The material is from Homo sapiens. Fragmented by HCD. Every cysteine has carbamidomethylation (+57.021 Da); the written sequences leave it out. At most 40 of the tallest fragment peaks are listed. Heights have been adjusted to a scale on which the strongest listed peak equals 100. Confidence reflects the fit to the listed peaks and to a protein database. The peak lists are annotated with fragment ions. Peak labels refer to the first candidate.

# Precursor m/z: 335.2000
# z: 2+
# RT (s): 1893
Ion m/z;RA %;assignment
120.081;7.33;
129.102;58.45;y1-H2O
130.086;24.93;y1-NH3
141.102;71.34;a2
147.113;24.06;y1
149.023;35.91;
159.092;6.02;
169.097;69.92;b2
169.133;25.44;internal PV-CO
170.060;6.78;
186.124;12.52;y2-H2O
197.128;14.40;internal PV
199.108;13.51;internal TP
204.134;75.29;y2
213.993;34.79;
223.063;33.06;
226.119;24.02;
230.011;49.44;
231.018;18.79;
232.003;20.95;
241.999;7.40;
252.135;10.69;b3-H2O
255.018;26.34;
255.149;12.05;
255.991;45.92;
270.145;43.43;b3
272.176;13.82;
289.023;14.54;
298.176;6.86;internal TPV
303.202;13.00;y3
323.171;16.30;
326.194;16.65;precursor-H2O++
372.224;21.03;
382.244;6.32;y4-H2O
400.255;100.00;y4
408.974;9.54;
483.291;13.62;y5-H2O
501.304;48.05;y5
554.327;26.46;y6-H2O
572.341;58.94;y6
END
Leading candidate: PATPVGK (high, 99%)
Precursor error: -0.4 ppm; Intensity explained: 64%; Backbone bonds with an ion: 6 of 6; Protein's organism: Homo sapiens; Measured neutral mass: 668.385 Da; Order not fixed by the main ion series: none